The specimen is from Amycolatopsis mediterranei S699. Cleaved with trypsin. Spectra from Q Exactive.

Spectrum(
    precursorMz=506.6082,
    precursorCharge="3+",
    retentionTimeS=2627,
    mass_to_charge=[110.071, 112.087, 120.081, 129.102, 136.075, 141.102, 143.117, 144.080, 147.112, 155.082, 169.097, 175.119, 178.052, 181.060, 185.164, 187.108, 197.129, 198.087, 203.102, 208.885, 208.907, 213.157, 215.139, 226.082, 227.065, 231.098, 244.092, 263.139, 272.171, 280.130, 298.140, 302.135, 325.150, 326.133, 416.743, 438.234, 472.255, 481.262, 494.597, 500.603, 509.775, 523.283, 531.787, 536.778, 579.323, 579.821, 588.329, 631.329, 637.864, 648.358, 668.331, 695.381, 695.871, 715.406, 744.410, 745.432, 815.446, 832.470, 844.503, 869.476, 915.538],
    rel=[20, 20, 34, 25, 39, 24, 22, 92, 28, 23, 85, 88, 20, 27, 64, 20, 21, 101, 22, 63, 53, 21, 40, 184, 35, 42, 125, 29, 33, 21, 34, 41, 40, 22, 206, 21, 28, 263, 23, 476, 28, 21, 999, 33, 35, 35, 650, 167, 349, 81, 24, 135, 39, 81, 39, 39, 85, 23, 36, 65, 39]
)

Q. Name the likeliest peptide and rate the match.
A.
* QDVLTEALGYRPR: 99%

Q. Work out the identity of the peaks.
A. {"112.087": "imm(R-NH3)", "136.075": "imm(Y)", "175.119": "y(1)", "197.129": "int LT-H2O", "203.102": "int TE-CO", "215.139": "int LT", "226.082": "b(2)-H2O", "227.065": "b(2)-NH3", "231.098": "int TE", "244.092": "b(2)", "272.171": "y(2)", "302.135": "int TEA", "325.150": "b(3)-H2O", "326.133": "b(3)-NH3", "416.743": "y(7) 2+", "438.234": "b(4)-H2O", "472.255": "y(8)-H2O 2+", "481.262": "y(8) 2+", "500.603": "prec-H2O 3+", "531.787": "y(9) 2+", "579.323": "y(10)-H2O 2+", "579.821": "y(10)-NH3 2+", "588.329": "y(10) 2+", "631.329": "y(5)-NH3", "637.864": "y(11) 2+", "648.358": "y(5)", "695.381": "y(12) 2+", "744.410": "y(6)-NH3", "815.446": "y(7)-NH3", "832.470": "y(7)"}

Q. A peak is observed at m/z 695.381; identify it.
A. Peak at m/z 695.381, assigned y(12) 2+: the last 12 residues (DVLTEALGYRPR), charge 2+.